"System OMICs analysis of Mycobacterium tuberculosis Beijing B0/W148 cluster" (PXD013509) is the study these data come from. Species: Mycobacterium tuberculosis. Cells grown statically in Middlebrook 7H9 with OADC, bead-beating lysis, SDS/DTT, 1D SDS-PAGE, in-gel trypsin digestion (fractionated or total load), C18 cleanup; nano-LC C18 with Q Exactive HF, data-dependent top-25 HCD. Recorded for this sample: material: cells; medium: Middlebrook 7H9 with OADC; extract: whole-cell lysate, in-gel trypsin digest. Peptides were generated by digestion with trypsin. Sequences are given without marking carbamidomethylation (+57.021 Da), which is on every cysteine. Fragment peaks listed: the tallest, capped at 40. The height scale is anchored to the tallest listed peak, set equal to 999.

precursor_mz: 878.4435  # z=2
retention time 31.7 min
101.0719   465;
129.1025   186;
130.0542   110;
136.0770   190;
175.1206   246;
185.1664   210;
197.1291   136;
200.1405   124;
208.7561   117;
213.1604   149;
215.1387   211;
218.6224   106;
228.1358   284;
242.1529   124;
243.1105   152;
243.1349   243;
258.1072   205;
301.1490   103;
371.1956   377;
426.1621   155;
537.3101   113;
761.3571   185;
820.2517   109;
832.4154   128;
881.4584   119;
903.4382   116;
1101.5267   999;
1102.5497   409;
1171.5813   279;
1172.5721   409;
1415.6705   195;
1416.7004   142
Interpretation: LVQGGEAPTAASWGAANR - highly likely
Formula: C75H118N24O25; Precursor mass error: +1.4 ppm; Matched intensity: 49%; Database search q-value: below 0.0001; From protein: Glutamine synthetase (glnA2, P9WN37); Species: Mycobacterium tuberculosis; Order not shown by the fragments: L1-V2, G4-E6, P8-T9, S12-N17
Fragment matches: imm Q at 101.0719; y1 at 175.1206; a2 at 185.1664; b2 at 213.1604; int QGG at 243.1105; int GEA at 258.1072; y7 at 761.3571; y8 at 832.4154; y9 at 903.4382; y11 at 1101.5267; y12 at 1172.5721; y15 at 1415.6705